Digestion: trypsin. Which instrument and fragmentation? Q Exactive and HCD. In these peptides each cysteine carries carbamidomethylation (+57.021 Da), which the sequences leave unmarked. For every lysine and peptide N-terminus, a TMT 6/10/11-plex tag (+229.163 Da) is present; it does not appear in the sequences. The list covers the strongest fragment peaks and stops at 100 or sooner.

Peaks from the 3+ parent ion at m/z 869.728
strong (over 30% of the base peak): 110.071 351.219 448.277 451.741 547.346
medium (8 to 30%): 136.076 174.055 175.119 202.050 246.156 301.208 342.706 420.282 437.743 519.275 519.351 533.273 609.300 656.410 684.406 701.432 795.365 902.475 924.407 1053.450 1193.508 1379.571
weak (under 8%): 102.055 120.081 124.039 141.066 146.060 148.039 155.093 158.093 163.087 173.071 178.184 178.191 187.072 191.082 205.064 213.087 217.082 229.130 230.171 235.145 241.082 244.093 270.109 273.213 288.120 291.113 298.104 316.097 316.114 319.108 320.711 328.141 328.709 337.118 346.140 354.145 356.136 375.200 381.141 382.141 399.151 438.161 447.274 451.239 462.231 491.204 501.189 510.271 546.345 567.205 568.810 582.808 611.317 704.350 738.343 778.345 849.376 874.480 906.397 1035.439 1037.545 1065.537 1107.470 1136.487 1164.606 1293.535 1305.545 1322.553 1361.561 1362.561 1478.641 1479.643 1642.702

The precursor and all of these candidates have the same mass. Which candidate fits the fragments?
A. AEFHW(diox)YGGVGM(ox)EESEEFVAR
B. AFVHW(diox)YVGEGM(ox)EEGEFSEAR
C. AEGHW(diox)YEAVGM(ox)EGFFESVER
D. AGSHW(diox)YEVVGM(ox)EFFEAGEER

The answer is B.

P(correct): 0.90
Fragment matches: [(547.346, "b3"), (451.741, "b5++"), (448.277, "b2"), (110.071, "immonium H"), (342.706, "b4++"), (246.156, "y2"), (795.365, "y7"), (684.406, "b4"), (1379.571, "y13-CH4SO"), (519.351, "a3"), (175.119, "y1"), (533.273, "b6++"), (1193.508, "y11-CH4SO"), (609.300, "y5"), (301.208, "b1"), (924.407, "y8"), (136.076, "immonium Y"), (902.475, "b5"), (420.282, "a2"), (1053.450, "y9"), (656.410, "a4"), (356.136, "internal-HW(diox)"), (354.145, "internal-W(diox)Y-CO"), (462.231, "y4"), (230.171, "cleaved tag"), (1479.643, "y14-CH4SO isotope"), (1478.641, "y14-CH4SO"), (874.480, "a5"), (187.072, "internal-GE"), (120.081, "immonium F"), (1136.487, "y10-CH4SO"), (244.093, "internal-GEG"), (158.093, "y1-NH3"), (229.130, "y2-NH3"), (1035.439, "y9-H2O"), (382.141, "internal-W(diox)Y"), (273.213, "a1"), (316.114, "internal-EEG"), (738.343, "y6"), (1065.537, "b6"), (375.200, "y3"), (328.141, "internal-HW(diox)-CO"), (1322.553, "y12-CH4SO"), (906.397, "y8-H2O"), (270.109, "internal-SEA-H2O"), (1037.545, "a6"), (611.317, "b8++"), (704.350, "b10++"), (298.104, "internal-EEG-H2O"), (582.808, "b7++"), (205.064, "internal-GM(ox)"), (778.345, "y7-NH3"), (217.082, "internal-SE"), (288.120, "internal-SEA"), (1164.606, "b7"), (102.055, "immonium E")]